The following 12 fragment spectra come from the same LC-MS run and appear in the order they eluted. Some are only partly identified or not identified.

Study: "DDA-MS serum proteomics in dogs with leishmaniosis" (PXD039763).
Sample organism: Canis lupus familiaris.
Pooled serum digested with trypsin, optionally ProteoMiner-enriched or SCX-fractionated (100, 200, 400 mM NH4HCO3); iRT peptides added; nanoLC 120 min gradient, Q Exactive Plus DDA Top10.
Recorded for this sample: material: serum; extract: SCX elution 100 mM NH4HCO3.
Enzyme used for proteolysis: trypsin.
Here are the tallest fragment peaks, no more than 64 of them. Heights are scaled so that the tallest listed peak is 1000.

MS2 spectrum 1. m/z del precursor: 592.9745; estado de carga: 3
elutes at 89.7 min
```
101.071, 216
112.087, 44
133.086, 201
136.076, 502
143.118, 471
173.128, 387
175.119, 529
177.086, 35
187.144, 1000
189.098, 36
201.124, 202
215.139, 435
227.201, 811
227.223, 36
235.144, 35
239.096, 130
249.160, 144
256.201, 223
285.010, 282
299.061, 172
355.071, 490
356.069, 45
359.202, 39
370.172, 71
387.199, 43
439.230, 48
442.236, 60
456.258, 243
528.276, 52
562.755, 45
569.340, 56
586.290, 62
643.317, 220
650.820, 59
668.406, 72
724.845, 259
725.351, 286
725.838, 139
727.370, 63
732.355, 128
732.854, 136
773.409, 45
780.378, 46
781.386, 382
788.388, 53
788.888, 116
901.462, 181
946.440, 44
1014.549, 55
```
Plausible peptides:
#1 TIIYNSSNRPSGVPDR via the M+1 peak: secure, 99%
Bonds covered: 8 of 15 | Order not fixed by the main ion series: T1-I2, S6-N8, P10-V13, P14-D15
Fragment assignments: 187.14 a2, 175.12 y1, 136.08 immonium Y, 215.14 b2, 781.39 y14^2, 725.35 y13^2 isotope, 724.85 y13^2, 643.32 y12^2, 370.17 y3-NH3, 727.37 y7, 586.29 y11^2, 442.24 y8^2, 112.09 immonium R-NH3, 387.20 y3

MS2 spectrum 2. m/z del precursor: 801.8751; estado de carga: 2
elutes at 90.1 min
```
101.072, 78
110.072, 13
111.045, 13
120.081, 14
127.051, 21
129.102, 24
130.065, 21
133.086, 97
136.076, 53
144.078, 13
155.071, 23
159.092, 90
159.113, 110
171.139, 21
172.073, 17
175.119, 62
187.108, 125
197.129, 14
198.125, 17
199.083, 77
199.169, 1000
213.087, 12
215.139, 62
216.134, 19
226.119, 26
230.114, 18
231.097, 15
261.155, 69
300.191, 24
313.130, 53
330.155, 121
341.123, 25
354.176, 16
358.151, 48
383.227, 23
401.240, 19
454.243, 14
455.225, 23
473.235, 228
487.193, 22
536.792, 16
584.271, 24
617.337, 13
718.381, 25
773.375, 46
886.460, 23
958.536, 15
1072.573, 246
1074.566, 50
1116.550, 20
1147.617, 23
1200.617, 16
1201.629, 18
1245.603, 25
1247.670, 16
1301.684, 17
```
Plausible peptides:
#1 [Carbamidomethyl]-NWETEITAQPDGGK: probable, 90%
Bonds covered: 7 of 13 | Order not fixed by the main ion series: T4-E5, T7-Q9, P10-D11, G12-K14
Fragment assignments: 473.24 y5, 187.11 y2-NH3, 330.16 a2, 159.09 immonium W, 101.07 immonium Q, 261.16 y3, 358.15 b2, 773.38 y8, 1245.60 y12, 341.12 b2-NH3, 129.10 y1-H2O, 584.27 y6-NH3, 886.46 y9, 455.23 y5-H2O, 487.19 b3, 1116.55 y11, 172.07 b1, 144.08 a1

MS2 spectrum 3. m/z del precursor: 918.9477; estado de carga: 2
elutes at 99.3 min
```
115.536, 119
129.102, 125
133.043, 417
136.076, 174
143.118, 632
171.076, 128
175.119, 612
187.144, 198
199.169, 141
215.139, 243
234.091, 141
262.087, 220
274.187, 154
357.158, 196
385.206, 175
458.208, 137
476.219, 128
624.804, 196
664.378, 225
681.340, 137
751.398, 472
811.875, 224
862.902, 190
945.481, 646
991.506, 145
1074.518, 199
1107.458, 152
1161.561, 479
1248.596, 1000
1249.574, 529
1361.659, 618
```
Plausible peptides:
#1 LTC[Carbamidomethyl]TLSSEH[Carbamidomethyl]SNYIVR: favoured, 75%
Fragment assignments: 1248.60 y10, 945.48 y7, 1361.66 y11, 175.12 y1, 1161.56 y9, 751.40 y6, 133.04 immonium C(cam), 215.14 b2, 664.38 y5, 811.88 y13^2, 262.09 int. TC[Carbamidomethyl], 1074.52 y8, 187.14 a2, 357.16 b3-H2O, 624.80 y10^2, 136.08 immonium Y, 274.19 y2, 234.09 int. TC[Carbamidomethyl]-CO, 681.34 y11^2, 458.21 b4-H2O, 476.22 b4

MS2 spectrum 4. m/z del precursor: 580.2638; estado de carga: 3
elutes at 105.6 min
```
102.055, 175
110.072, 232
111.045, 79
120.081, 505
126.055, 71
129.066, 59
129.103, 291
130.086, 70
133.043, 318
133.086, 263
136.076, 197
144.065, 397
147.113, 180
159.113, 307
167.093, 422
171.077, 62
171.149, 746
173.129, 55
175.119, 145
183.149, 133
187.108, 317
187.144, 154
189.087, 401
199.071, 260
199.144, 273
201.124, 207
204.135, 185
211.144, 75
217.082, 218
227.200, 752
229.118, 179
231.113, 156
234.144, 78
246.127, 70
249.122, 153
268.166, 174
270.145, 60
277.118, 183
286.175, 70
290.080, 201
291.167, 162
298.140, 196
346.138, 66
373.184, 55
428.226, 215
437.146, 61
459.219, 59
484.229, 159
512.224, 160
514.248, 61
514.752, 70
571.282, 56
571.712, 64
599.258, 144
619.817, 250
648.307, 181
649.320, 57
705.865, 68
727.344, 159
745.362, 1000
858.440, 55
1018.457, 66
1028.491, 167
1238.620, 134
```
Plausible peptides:
#1 DTVEFEC[Carbamidomethyl]IPGYH[Carbamidomethyl]SK: favoured, 75%
Fragment assignments: 745.36 y6, 120.08 immonium F, 189.09 a2, 133.04 immonium C(cam), 129.10 y1-H2O, 199.07 b2-H2O, 110.07 immonium H, 217.08 b2, 428.23 y3, 136.08 immonium Y, 298.14 b3-H2O, 648.31 y5, 147.11 y1, 102.06 immonium E, 268.17 int. IPG, 512.22 int. PGYH[Carbamidomethyl], 727.34 y6-H2O, 599.26 int. PGYH[Carbamidomethyl]S, 234.14 y2, 130.09 y1-NH3, 437.15 int. FEC[Carbamidomethyl], 373.18 y6^2, 858.44 y7

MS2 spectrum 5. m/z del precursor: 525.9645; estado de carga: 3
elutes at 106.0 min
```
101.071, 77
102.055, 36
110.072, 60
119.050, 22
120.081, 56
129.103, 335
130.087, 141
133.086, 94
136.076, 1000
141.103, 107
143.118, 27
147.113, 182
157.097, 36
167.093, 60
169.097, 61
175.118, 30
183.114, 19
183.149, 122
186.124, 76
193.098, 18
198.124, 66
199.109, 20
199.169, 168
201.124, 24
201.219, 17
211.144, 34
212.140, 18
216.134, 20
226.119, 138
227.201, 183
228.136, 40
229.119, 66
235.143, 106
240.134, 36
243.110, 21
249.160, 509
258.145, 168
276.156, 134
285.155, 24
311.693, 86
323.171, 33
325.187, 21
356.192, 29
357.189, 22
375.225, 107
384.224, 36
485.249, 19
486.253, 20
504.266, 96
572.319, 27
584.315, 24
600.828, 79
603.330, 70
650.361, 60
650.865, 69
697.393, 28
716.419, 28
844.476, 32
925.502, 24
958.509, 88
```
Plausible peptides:
#1 LYVGK[Carbamidomethyl]NQLVEVEK: uncertain, 60%
#2 [Carbamidomethyl]-LYVGKNQLVEVEK: outside chance, 25%
Too few site-determining ions to place the modification firmly.
Fragment assignments, assuming the first: 136.08 immonium Y, 249.16 a2, 129.10 y1-H2O, 147.11 y1, 258.15 y2-H2O, 130.09 y1-NH3, 276.16 y2, 375.23 y3, 504.27 y4, 958.51 y8, 600.83 y10^2, 101.07 immonium Q, 603.33 y5, 650.87 b11^2, 229.12 int. VE, 650.36 y11^2, 102.06 immonium E, 157.10 int. VG, 844.48 y7, 356.19 int. NQL, 716.42 y6, 572.32 y9^2, 201.12 int. VE-CO, 357.19 int. GK[Carbamidomethyl]N, 243.11 int. NQ, 486.25 y4-H2O, 485.25 int. GK[Carbamidomethyl]NQ

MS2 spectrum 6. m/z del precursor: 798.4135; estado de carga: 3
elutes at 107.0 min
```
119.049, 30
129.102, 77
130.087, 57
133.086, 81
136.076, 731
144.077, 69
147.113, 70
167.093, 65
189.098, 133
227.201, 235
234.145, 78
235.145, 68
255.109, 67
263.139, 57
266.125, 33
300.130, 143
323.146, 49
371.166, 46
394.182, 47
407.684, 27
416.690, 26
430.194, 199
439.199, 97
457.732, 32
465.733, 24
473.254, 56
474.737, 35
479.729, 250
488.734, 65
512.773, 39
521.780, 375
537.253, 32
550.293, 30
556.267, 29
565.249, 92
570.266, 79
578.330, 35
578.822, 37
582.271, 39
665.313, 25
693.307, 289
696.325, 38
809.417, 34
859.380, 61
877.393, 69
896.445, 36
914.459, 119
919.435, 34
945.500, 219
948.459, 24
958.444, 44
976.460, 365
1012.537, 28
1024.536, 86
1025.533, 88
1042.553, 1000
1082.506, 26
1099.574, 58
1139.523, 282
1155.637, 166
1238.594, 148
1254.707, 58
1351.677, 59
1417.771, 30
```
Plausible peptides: unassigned

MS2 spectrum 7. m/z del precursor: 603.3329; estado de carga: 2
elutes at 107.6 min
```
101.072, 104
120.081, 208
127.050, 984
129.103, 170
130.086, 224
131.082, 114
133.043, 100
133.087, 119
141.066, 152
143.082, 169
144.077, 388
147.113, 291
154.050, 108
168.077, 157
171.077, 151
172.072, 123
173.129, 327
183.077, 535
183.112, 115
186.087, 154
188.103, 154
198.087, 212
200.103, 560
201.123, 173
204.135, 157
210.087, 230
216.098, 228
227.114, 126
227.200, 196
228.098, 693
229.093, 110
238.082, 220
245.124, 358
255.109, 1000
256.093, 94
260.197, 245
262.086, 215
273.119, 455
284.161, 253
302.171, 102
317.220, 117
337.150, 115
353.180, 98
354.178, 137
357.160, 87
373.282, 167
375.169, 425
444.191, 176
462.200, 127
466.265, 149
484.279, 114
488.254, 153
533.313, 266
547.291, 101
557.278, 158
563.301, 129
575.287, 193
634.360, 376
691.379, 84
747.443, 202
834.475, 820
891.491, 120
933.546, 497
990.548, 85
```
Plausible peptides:
#1 [Carbamidomethyl]-NTVSLTC[Carbamidomethyl]LIK: probable, 85%
Bonds covered: 9 of 9 | Order not fixed by the main ion series: none
Fragment assignments: 255.11 b2-H2O, 834.48 y7, 933.55 y8, 273.12 b2, 375.17 int. LTC[Carbamidomethyl], 144.08 a1, 634.36 y5, 245.12 a2, 147.11 y1, 533.31 y4, 284.16 int. SLT-H2O, 260.20 y2, 130.09 y1-NH3, 747.44 y6, 129.10 y1-H2O, 373.28 y3, 488.25 int. LTC[Carbamidomethyl]L, 354.18 b3-H2O, 462.20 int. SLTC[Carbamidomethyl], 172.07 b1, 302.17 int. SLT, 133.04 immonium C(cam), 256.09 b2-NH3, 357.16 int. LTC[Carbamidomethyl]-H2O

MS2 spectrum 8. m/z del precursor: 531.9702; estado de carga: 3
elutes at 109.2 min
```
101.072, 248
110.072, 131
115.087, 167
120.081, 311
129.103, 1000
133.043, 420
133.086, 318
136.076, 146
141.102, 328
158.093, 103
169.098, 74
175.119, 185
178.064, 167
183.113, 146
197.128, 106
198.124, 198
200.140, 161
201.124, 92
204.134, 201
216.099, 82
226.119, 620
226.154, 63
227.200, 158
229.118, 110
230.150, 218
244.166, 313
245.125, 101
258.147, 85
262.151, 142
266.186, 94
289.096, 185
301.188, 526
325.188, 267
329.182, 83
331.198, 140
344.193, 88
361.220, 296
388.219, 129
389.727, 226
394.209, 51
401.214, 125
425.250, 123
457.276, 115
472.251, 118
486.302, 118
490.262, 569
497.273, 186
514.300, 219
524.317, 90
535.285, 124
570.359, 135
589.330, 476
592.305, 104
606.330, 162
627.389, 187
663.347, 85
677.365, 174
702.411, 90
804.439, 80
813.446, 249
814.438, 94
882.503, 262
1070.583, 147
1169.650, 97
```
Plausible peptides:
#1 KAPQVSTPT[Dehydrated]LVEVSR: uncertain, 50%
#2 KAPQVS[Dehydrated]TPTLVEVSR: outside chance, 20%
#3 KAPQVST[Dehydrated]PTLVEVSR: outside chance, 15%
Too few site-determining ions to place the modification firmly.
Fragment assignments, assuming the first: 490.26 y4, 589.33 y5, 361.22 y3, 325.19 int. PQV, 882.50 y8, 101.07 immonium Q, 175.12 y1, 200.14 b2, 1070.58 y10, 183.11 b2-NH3, 262.15 y2, 425.25 b4, 472.25 y4-H2O, 158.09 y1-NH3, 245.13 y2-NH3, 1169.65 y11, 702.41 y6, 524.32 b5, 344.19 y3-NH3

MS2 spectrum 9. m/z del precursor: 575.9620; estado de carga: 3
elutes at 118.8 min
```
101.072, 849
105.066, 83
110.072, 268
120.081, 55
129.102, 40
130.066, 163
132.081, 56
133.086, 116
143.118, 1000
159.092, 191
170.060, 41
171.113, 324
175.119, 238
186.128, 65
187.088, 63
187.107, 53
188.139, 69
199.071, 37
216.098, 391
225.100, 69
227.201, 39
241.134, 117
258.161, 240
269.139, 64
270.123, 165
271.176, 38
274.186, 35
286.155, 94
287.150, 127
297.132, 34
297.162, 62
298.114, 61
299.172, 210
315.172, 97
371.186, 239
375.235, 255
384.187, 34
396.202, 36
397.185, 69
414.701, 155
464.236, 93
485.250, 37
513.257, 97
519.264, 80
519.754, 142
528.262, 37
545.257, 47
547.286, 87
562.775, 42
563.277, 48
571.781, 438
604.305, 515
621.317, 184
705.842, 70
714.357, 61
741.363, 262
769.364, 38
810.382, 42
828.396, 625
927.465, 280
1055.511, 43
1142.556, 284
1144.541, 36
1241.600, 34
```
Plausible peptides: unassigned

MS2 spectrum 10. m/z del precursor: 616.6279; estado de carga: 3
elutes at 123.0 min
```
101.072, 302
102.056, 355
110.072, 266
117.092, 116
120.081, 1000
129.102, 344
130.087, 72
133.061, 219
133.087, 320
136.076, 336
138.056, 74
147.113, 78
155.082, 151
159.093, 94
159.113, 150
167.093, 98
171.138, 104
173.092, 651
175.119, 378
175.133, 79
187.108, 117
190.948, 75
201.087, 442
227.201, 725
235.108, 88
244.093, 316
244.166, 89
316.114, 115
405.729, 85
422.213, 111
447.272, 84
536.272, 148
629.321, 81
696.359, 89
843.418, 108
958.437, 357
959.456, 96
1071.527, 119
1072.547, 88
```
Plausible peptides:
#1 AEDQFSVIDFNH[Carbamidomethyl]NVR: favoured, 70%
Fragment assignments: 120.08 immonium F, 173.09 a2, 201.09 b2, 175.12 y1, 958.44 y7, 102.06 immonium E, 244.09 int. DQ, 101.07 immonium Q, 110.07 immonium H, 159.11 int. SV-CO, 536.27 y8^2, 1071.53 y8, 187.11 int. SV, 316.11 b3, 422.21 y6^2, 843.42 y6, 696.36 y5, 235.11 int. FS, 629.32 y10^2

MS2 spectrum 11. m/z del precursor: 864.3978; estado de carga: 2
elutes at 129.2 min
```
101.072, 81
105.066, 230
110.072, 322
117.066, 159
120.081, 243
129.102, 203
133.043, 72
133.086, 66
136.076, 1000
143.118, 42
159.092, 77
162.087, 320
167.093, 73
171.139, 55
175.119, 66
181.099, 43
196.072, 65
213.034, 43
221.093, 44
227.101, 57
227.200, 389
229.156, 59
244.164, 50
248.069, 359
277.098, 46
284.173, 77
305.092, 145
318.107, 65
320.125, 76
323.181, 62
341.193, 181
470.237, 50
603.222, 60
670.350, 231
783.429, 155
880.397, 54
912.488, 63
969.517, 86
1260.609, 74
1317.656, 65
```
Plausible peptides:
#1 SC[Carbamidomethyl]YGYQWLSIEH[Carbamidomethyl]K: favoured, 75%
Fragment assignments: 136.08 immonium Y, 248.07 b2, 110.07 immonium H, 670.35 y5, 129.10 y1-H2O, 341.19 y2, 783.43 y6, 969.52 y7, 101.07 immonium Q, 159.09 immonium W, 133.04 immonium C(cam), 1317.66 y10, 323.18 y2-H2O, 470.24 y3, 221.09 int. YG

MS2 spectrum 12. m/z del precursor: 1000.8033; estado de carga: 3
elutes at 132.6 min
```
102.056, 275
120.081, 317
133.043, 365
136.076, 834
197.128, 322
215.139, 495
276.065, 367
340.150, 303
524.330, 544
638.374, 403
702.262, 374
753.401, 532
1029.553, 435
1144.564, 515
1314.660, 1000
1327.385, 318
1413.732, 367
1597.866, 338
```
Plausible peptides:
#1 ELDC[Carbamidomethyl]DDPETEQAALVAVDYIN[Deamidated]NHVLR: favoured, 75%
#2 ELDC[Carbamidomethyl]DDPETEQAALVAVDYINN[Deamidated]HVLR: outside chance, 15%
Too few site-determining ions to place the modification firmly.
Fragment assignments, assuming the first: 1314.66 y11, 136.08 immonium Y, 524.33 y4, 753.40 y6, 1144.56 y9, 215.14 a2, 1029.55 y8, 638.37 y5, 276.07 int. DC[Carbamidomethyl], 1413.73 y12, 133.04 immonium C(cam), 1597.87 y14, 340.15 b3-H2O, 102.06 a1